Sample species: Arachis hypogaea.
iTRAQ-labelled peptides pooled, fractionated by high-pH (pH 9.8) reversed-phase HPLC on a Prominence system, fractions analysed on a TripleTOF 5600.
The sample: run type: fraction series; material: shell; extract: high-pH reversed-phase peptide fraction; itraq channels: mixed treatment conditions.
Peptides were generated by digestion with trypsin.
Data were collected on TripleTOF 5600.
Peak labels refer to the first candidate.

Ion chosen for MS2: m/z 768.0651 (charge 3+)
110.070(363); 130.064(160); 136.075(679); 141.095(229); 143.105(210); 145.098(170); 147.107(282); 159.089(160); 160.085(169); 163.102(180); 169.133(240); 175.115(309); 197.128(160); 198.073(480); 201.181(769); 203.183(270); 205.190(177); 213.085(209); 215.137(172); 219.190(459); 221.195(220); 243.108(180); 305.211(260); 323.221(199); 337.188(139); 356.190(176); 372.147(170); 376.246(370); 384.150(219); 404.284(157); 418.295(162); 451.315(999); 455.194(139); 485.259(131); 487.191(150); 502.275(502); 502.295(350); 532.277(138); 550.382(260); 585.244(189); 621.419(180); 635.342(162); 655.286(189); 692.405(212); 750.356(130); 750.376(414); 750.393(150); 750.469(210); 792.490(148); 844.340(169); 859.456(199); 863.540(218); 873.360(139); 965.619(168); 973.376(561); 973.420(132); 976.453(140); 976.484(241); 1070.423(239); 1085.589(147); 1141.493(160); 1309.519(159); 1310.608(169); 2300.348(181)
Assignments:
175.115 → y1
502.275 → y4
1085.589 → y9
376.246 → b1
635.342 → b3
750.376 → b4
976.484 → b6
485.259 → y4-NH3
305.211 → cleaved tag
Matches:
1. (itraq8)-AMQDPEIQNILQDPVMR (confidence 90%)
Modified residues: an iTRAQ 8-plex tag on the N-terminus | Formula: C91[13C]7H164N27[15N]O31S2 | Precursor mass error: -1.3 ppm | Precursor neutral mass: 2301.173 Da | Stretches of unproven order: M2-Q3, P5-E6, I7-Q8, N9-D13, P14-M16